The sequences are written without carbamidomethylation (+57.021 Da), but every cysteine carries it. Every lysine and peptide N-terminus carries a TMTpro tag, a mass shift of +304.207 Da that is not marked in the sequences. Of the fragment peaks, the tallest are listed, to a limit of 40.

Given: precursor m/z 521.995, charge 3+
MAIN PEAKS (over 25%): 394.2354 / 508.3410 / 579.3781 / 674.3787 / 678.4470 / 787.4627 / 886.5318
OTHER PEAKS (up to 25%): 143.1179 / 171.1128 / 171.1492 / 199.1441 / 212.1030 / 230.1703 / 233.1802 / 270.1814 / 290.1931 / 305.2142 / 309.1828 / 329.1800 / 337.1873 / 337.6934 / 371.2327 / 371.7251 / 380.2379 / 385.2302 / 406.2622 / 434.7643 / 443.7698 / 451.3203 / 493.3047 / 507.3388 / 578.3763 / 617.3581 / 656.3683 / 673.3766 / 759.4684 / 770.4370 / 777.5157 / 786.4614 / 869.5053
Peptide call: TPNGIVVAGK (very high)
Chemical formula: C58[13C]14H124N14[15N]4O19
Calculated mass: 1562.9641 Da
Backbone bonds with an ion: 8 of 9
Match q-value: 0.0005
Taxon: Mus musculus
Precursor neutral mass: 1562.963 Da
Peak assignments: internal GI-CO = 143.1179 | internal GI = 171.1128 | internal VV-CO = 171.1492 | internal VV = 199.1441 | internal PN = 212.1030 | internal GIV = 270.1814 | y3 2+ = 290.1931 | cleaved tag = 305.2142 | b1 = 406.2622 | y1 = 451.3203 | y2 = 508.3410 | y3 = 579.3781 | b3 = 617.3581 | b4-H2O = 656.3683 | b4 = 674.3787 | y4 = 678.4470 | a5 = 759.4684 | b5-NH3 = 770.4370 | y5 = 777.5157 | b5 = 787.4627 | b6-NH3 = 869.5053 | b6 = 886.5318

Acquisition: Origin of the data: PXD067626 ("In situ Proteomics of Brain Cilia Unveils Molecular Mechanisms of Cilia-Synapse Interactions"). Taxon: Mus musculus. Experimental condition: extract: streptavidin-enriched biotinylated proteins; fraction: fraction 9. The protease here was trypsin. Ions fragmented via HCD.